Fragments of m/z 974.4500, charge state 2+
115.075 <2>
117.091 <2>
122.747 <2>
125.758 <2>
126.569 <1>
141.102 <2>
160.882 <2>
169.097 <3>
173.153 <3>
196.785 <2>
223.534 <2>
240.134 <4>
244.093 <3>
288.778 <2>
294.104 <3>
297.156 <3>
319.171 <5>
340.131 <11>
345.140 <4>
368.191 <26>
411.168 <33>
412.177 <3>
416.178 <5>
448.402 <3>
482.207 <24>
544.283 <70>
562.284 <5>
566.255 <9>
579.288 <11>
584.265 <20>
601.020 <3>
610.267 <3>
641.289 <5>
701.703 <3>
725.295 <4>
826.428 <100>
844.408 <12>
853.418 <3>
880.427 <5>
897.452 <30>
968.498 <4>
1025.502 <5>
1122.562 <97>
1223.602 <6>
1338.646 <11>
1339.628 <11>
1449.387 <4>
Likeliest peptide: (pyro)-QMPAAQDTPGAAPGQPGAGSR - confident
Modifications: cyclisation to pyroglutamate on the N-terminus | Elemental formula: C80H126N26O29S | Matched intensity: 86% | Bond coverage: 13 of 20 | Protein's organism: Homo sapiens
Annotation:
internal PA-CO 141.102
internal PA 169.097
internal PAA 240.134
internal QD 244.093
internal PGAA 297.156
y(3) 319.171
b(3) 340.131
internal QDT 345.140
internal PAAQ 368.191
b(4) 411.168
internal AQDT 416.178
b(5) 482.207
y(6) 544.283
internal PAAQDT 584.265
b(6) 610.267
b(7) 725.295
y(9) 826.428
y(19)-H2O^2 844.408
y(19)^2 853.418
y(10)-NH3 880.427
y(10) 897.452
y(11) 968.498
y(12) 1025.502
y(13) 1122.562
y(14) 1223.602
y(15) 1338.646

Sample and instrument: The sample was sourced from Homo sapiens. The protein sample was treated with trypsin for digestion. Fragmentation mode: HCD.